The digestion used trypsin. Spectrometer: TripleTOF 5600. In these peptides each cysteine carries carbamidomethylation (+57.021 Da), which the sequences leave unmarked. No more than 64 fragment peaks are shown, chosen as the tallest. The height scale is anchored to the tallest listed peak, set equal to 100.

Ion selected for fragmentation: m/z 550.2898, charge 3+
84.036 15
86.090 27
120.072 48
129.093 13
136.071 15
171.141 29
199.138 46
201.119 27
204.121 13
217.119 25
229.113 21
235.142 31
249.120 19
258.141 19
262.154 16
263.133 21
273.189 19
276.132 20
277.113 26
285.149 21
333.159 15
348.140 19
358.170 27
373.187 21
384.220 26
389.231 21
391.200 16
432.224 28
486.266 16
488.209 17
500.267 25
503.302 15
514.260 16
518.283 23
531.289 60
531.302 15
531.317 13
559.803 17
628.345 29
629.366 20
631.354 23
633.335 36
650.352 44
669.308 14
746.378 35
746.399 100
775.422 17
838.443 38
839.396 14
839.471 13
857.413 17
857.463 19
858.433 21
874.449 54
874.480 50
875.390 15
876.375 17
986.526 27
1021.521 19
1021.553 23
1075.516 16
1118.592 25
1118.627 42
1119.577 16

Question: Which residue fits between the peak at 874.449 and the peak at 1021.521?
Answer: Measured gap 147.072 versus residue mass 147.068: a match to phenylalanine (F).

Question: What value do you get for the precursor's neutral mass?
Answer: In daltons, 1647.848, from (m/z − 1.00728) × 3.

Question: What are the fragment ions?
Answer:
518.283	y4
631.354	y5 +I
746.399	y6 +D
874.449	y7 +Q
1021.521	y8 +F
1118.592	y9 +P
633.335	y10^2 +F
384.220	b4
531.289	b5 +F
628.345	b6 +P
775.422	b7 +F
258.141	y2-H2O
500.267	y4-H2O
857.413	y7-NH3
514.260	b5-NH3
503.302	a5
333.159	GQF internal
373.187	QFP internal
432.224	VGQF internal

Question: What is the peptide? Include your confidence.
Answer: VVGQFPFQDIELEK
Confidence: almost certain, 99%

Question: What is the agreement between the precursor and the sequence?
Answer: Theoretical m/z = 550.2909, thus error = -2.0 ppm.